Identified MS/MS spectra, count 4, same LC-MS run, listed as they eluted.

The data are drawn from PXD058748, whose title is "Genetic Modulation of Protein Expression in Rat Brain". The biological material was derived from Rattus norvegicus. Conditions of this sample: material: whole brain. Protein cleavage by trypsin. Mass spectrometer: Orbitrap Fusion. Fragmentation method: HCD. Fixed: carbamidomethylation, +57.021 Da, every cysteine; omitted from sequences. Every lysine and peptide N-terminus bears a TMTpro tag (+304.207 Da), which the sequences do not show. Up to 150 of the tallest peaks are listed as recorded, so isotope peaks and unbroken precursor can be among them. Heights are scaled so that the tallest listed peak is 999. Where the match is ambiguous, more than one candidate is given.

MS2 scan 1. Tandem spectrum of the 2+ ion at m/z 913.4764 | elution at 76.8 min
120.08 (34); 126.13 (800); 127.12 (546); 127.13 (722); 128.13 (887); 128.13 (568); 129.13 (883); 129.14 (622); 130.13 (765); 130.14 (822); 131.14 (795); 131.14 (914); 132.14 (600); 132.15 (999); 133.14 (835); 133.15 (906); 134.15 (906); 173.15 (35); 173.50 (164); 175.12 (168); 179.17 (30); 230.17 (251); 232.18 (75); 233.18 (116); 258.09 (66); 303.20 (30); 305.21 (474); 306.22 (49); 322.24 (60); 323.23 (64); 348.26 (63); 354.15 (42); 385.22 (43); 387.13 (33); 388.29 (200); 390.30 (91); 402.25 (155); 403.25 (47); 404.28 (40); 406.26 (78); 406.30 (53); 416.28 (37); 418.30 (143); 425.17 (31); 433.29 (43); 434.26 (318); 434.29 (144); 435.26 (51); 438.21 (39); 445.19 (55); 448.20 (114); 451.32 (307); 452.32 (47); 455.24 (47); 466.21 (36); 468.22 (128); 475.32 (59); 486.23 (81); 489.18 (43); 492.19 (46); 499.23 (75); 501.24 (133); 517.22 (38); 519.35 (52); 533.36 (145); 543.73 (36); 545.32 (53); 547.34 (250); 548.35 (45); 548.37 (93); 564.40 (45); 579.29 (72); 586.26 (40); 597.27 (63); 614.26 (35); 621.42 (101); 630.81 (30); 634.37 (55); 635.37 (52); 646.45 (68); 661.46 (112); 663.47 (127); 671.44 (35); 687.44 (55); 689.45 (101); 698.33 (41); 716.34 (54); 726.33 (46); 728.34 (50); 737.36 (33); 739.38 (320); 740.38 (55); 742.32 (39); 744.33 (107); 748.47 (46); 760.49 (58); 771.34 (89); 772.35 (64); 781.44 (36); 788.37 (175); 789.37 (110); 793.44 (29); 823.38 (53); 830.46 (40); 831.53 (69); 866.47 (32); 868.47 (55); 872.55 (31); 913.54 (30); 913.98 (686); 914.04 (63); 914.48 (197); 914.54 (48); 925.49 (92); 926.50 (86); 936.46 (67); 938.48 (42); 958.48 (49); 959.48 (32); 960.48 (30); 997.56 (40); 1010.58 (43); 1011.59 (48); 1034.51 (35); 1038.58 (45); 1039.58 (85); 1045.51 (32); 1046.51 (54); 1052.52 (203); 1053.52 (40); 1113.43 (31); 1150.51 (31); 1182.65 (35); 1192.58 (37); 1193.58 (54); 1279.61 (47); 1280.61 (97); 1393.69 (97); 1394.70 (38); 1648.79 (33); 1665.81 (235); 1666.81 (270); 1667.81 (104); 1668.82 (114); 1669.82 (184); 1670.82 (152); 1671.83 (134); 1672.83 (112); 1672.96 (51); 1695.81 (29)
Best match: ELSFSGIPCEGGLR, probability 99%
Precursor mass error: +1.0 ppm
Precursor neutral mass: 1824.938 Da
Labelled peaks: 175.12 -> y1, 402.25 -> y4, 788.37 -> y7, 958.48 -> y9, 1045.51 -> y10, 1192.58 -> y11, 1279.61 -> y12, 434.26 -> b1, 547.34 -> b2, 634.37 -> b3, 781.44 -> b4, 868.47 -> b5, 925.49 -> b6, 1038.58 -> b7, 385.22 -> y4-NH3, 771.34 -> y7-NH3, 406.26 -> a1, 519.35 -> a2, 1010.58 -> a7, 387.13 -> int. PCE, 614.26 -> int. PCEGGL, 120.08 -> F immonium, 305.21 -> intact tag, 126.13 -> reporter ion, 127.12 -> reporter ion, 127.13 -> reporter ion, 128.13 -> reporter ion, 128.13 -> reporter ion, 129.13 -> reporter ion, 129.14 -> reporter ion, 130.13 -> reporter ion, 130.14 -> reporter ion, 131.14 -> reporter ion, 131.14 -> reporter ion, 132.14 -> reporter ion, 132.15 -> reporter ion, 133.14 -> reporter ion, 133.15 -> reporter ion, 134.15 -> reporter ion, 306.22 -> intact tag iso1, 403.25 -> y4 iso1, 435.26 -> b1 iso1, 548.35 -> b2 iso1, 772.35 -> y7-NH3 iso1, 789.37 -> y7 iso1, 926.50 -> b6 iso1, 959.48 -> y9 iso1, 960.48 -> y9 iso2, 1011.59 -> a7 iso1

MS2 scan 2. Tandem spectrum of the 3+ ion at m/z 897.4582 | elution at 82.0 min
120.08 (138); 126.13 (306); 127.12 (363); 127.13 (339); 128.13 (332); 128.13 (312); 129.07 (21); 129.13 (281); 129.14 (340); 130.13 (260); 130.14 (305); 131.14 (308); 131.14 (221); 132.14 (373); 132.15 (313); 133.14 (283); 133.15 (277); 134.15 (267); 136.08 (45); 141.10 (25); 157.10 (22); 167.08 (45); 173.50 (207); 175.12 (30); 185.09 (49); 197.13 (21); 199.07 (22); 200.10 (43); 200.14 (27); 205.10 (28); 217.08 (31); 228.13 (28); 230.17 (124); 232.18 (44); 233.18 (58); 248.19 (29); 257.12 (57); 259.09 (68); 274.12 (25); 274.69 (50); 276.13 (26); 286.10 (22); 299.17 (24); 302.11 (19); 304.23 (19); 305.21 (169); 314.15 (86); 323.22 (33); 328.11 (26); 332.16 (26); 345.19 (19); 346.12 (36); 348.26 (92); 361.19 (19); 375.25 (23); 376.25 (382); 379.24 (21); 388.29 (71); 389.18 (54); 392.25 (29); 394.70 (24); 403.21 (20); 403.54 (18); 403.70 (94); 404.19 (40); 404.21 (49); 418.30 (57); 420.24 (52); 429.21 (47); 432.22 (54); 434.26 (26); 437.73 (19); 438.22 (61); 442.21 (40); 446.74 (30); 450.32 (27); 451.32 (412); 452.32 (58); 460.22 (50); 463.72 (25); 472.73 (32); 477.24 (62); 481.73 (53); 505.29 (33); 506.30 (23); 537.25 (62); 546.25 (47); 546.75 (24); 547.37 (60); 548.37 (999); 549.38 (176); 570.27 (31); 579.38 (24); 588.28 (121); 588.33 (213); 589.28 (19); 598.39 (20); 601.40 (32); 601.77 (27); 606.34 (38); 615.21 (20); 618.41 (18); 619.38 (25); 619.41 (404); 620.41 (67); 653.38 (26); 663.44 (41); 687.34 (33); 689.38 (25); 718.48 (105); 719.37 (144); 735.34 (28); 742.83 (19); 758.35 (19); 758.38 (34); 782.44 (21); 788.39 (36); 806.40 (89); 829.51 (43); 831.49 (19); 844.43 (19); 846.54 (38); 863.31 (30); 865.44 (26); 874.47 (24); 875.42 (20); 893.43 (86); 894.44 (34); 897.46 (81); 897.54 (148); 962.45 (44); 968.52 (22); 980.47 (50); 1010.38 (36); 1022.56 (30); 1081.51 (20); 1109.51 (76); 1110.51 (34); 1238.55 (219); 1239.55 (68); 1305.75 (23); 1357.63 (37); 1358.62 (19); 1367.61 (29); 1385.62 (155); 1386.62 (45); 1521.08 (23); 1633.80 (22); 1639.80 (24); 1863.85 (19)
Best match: APDMSSSEEFPSFGAQVAPK, probability 99%
Precursor mass error: -1.0 ppm
Precursor neutral mass: 2689.353 Da
Labelled peaks: 451.32 -> y1, 548.37 -> y2, 274.69 -> y2²⁺, 619.41 -> y3, 718.48 -> y4, 846.54 -> y5, 1305.75 -> y10, 653.38 -> y10²⁺, 376.25 -> b1, 588.33 -> b3, 719.37 -> b4, 806.40 -> b5, 893.43 -> b6, 980.47 -> b7, 1109.51 -> b8, 1238.55 -> b9, 1385.62 -> b10, 601.40 -> y3-H2O, 829.51 -> y5-NH3, 788.39 -> b5-H2O, 875.42 -> b6-H2O, 962.45 -> b7-H2O, 1367.61 -> b10-H2O, 348.26 -> a1, 865.44 -> a6, 1081.51 -> a8, 1357.63 -> a10, 897.46 -> prec³⁺, 129.07 -> int. GA, 157.10 -> int. PS-CO, 167.08 -> int. PS-H2O, 185.09 -> int. PS, 199.07 -> int. SE-H2O, 200.10 -> int. AQ, 200.14 -> int. QV-CO, 205.10 -> int. FG, 217.08 -> int. SE, 228.13 -> int. QV, 257.12 -> int. GAQ, 259.09 -> int. EE, 276.13 -> int. FGA, 299.17 -> int. AQV, 314.15 -> int. FPS-H2O, 328.11 -> int. SEE-H2O, 332.16 -> int. FPS, 346.12 -> int. SEE, 389.18 -> int. PSFG, 404.19 -> int. FGAQ, 460.22 -> int. PSFGA, 588.28 -> int. PSFGAQ, 120.08 -> F immonium, 305.21 -> intact tag, 126.13 -> reporter ion, 127.12 -> reporter ion, 127.13 -> reporter ion, 128.13 -> reporter ion, 128.13 -> reporter ion, 129.13 -> reporter ion, 129.14 -> reporter ion, 130.13 -> reporter ion, 130.14 -> reporter ion, 131.14 -> reporter ion, 131.14 -> reporter ion, 132.14 -> reporter ion, 132.15 -> reporter ion, 133.14 -> reporter ion, 133.15 -> reporter ion, 134.15 -> reporter ion, 452.32 -> y1 iso1, 549.38 -> y2 iso1, 589.28 -> int. PSFGAQ iso1, 620.41 -> y3 iso1, 894.44 -> b6 iso1, 1110.51 -> b8 iso1, 1239.55 -> b9 iso1, 1358.62 -> a10 iso1, 1386.62 -> b10 iso1

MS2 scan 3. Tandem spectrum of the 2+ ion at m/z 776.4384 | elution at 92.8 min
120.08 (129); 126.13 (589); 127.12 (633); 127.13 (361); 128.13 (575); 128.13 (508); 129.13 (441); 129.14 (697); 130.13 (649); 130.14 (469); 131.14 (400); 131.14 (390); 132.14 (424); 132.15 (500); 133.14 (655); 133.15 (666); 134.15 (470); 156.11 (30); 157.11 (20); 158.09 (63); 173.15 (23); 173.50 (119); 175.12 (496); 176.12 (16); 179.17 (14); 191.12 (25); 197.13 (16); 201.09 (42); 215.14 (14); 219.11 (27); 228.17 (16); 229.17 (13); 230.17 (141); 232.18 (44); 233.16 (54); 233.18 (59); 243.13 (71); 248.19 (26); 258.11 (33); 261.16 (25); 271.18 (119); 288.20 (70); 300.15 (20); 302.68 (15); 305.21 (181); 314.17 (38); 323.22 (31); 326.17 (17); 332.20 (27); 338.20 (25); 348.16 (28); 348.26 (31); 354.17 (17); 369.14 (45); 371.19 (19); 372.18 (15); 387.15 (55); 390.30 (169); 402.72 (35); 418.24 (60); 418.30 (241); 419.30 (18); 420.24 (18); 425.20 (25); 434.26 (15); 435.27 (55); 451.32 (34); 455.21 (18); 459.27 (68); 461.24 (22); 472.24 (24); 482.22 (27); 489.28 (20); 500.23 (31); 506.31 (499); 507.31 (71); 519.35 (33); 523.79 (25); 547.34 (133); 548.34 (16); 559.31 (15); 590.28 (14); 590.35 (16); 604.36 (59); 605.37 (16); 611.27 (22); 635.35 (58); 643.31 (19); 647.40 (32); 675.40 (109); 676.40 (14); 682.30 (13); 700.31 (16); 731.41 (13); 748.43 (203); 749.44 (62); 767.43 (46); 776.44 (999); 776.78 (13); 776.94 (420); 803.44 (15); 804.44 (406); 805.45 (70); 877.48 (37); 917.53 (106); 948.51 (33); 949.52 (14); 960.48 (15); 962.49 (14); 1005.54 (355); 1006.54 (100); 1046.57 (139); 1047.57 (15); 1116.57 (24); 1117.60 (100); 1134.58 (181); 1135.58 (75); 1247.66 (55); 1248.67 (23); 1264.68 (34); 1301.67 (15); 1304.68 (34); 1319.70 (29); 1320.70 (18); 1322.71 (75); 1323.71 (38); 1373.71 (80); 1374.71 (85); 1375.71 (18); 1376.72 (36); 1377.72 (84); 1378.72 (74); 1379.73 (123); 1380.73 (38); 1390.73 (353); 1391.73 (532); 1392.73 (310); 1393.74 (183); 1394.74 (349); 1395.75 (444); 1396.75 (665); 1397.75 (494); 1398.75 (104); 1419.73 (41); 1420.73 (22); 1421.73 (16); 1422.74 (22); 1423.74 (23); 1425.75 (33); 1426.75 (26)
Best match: LEGAEIEAFLR, probability 99%
Precursor mass error: -0.4 ppm
Precursor neutral mass: 1550.862 Da
Labelled peaks: 175.12 -> y1, 288.20 -> y2, 435.27 -> y3, 506.31 -> y4, 635.35 -> y5, 748.43 -> y6, 877.48 -> y7, 948.51 -> y8, 1005.54 -> y9, 1134.58 -> y10, 418.30 -> b1, 547.34 -> b2, 604.36 -> b3, 675.40 -> b4, 804.44 -> b5, 917.53 -> b6, 1046.57 -> b7, 1117.60 -> b8, 1264.68 -> b9, 157.11 -> y1-H2O, 158.09 -> y1-NH3, 271.18 -> y2-NH3, 418.24 -> y3-NH3, 489.28 -> y4-NH3, 731.41 -> y6-NH3, 1116.57 -> y10-H2O, 390.30 -> a1, 519.35 -> a2, 647.40 -> a4, 767.43 -> prec-H2O²⁺, 776.44 -> prec²⁺, 191.12 -> int. AF-CO, 201.09 -> int. AE, 215.14 -> int. EI-CO, 219.11 -> int. AF, 233.16 -> int. FL-CO, 243.13 -> int. EI, 258.11 -> int. EGA, 261.16 -> int. FL, 314.17 -> int. AEI, 332.20 -> int. AFL, 348.16 -> int. EAF, 354.17 -> int. EIE-H2O, 371.19 -> int. GAEI, 372.18 -> int. EIE, 387.15 -> int. EGAE, 461.24 -> int. IEAF, 120.08 -> F immonium, 305.21 -> intact tag, 126.13 -> reporter ion, 127.12 -> reporter ion, 127.13 -> reporter ion, 128.13 -> reporter ion, 128.13 -> reporter ion, 129.13 -> reporter ion, 129.14 -> reporter ion, 130.13 -> reporter ion, 130.14 -> reporter ion, 131.14 -> reporter ion, 131.14 -> reporter ion, 132.14 -> reporter ion, 132.15 -> reporter ion, 133.14 -> reporter ion, 133.15 -> reporter ion, 134.15 -> reporter ion, 176.12 -> y1 iso1, 419.30 -> b1 iso1, 507.31 -> y4 iso1, 548.34 -> b2 iso1, 605.37 -> b3 iso1, 676.40 -> b4 iso1, 749.44 -> y6 iso1, 776.94 -> prec²⁺ iso1, 805.45 -> b5 iso1, 949.52 -> y8 iso1, 1006.54 -> y9 iso1, 1047.57 -> b7 iso1, 1135.58 -> y10 iso1

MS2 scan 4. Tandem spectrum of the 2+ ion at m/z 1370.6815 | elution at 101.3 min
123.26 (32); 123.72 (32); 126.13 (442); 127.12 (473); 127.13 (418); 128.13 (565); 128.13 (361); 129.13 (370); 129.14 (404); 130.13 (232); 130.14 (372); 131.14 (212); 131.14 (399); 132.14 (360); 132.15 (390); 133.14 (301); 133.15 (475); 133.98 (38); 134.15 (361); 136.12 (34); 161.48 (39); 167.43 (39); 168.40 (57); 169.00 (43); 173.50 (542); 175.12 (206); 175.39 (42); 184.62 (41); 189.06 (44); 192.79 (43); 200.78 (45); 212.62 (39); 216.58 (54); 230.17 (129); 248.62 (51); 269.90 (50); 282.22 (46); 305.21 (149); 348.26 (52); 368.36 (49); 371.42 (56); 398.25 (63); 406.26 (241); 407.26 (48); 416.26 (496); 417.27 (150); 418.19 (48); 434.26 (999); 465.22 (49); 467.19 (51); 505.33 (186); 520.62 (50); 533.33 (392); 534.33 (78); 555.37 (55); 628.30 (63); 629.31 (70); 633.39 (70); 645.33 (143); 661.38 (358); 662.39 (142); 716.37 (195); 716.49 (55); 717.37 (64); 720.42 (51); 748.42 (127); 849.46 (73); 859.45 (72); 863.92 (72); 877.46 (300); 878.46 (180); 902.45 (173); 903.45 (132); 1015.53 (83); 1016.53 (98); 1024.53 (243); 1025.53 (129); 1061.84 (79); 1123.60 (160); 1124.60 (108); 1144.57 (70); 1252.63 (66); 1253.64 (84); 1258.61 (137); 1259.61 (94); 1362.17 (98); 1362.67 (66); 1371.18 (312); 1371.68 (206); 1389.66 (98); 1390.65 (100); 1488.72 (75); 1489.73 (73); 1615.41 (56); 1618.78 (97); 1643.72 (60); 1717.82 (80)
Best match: EVQSEFVEVMNEIWANDQIR, probability 99%
Precursor mass error: -0.5 ppm
Precursor neutral mass: 2739.348 Da
Labelled peaks: 175.12 -> y1, 416.26 -> y3, 645.33 -> y5, 716.37 -> y6, 902.45 -> y7, 1015.53 -> y8, 1144.57 -> y9, 1258.61 -> y10, 1389.66 -> y11, 1488.72 -> y12, 434.26 -> b1, 533.33 -> b2, 661.38 -> b3, 748.42 -> b4, 877.46 -> b5, 1024.53 -> b6, 1123.60 -> b7, 1252.63 -> b8, 398.25 -> y3-H2O, 628.30 -> y5-NH3, 859.45 -> b5-H2O, 406.26 -> a1, 505.33 -> a2, 633.39 -> a3, 720.42 -> a4, 849.46 -> a5, 1362.17 -> prec-NH3²⁺, 305.21 -> intact tag, 126.13 -> reporter ion, 127.12 -> reporter ion, 127.13 -> reporter ion, 128.13 -> reporter ion, 128.13 -> reporter ion, 129.13 -> reporter ion, 129.14 -> reporter ion, 130.13 -> reporter ion, 130.14 -> reporter ion, 131.14 -> reporter ion, 131.14 -> reporter ion, 132.14 -> reporter ion, 132.15 -> reporter ion, 133.14 -> reporter ion, 133.15 -> reporter ion, 134.15 -> reporter ion, 407.26 -> a1 iso1, 417.27 -> y3 iso1, 534.33 -> b2 iso1, 662.39 -> b3 iso1, 717.37 -> y6 iso1, 878.46 -> b5 iso1, 903.45 -> y7 iso1, 1016.53 -> y8 iso1, 1025.53 -> b6 iso1, 1124.60 -> b7 iso1, 1253.64 -> b8 iso1, 1259.61 -> y10 iso1, 1362.67 -> prec-NH3²⁺ iso1, 1390.65 -> y11 iso1, 1489.73 -> y12 iso1